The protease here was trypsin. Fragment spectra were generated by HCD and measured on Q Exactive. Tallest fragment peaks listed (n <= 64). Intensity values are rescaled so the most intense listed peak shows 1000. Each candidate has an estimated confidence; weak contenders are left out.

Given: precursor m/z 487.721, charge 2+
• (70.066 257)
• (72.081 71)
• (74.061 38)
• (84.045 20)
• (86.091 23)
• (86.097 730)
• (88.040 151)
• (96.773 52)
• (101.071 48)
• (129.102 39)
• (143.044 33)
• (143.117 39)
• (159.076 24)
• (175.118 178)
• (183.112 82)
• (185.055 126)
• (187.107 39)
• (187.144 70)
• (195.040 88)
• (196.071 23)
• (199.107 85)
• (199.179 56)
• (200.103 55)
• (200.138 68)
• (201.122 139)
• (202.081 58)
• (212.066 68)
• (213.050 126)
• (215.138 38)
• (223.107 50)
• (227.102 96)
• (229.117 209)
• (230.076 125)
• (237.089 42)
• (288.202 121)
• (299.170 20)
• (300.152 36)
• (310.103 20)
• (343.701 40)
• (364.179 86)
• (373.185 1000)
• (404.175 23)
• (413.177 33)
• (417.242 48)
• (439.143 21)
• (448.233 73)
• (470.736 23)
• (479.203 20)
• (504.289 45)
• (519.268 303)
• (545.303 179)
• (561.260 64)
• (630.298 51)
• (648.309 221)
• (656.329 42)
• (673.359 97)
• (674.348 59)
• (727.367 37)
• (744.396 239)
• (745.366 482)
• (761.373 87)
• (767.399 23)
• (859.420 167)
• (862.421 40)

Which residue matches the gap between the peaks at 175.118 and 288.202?
It works out to 113.084, which fits leucine or isoleucine (L/I) (residue mass 113.084).

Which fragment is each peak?
175.118 y_1 +R, 288.202 y_2 +L, 448.233 y_3 +C[Carbamidomethyl], 519.268 y_4 +A, 648.309 y_5 +E, 745.366 y_6 +P, 373.185 y_6++, 230.076 b_2 +DN, 630.298 y_5-H2O, 364.179 y_6-H2O++, 212.066 b_2-H2O, 213.050 b_2-NH3, 310.103 b_3-NH3, 439.143 b_4-NH3, 88.040 a_1, 202.081 a_2, 479.203 p-NH3++, 199.107 internal-PE-CO, 227.102 internal-PE, 70.066 Imm-P, 84.045 Imm-E-H2O, 86.097 Imm-L/I

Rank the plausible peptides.
DNPEAC[Carbamidomethyl]LR
Conf.: near certain

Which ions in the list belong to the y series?
y1, y2, y3, y4, y5 and y6.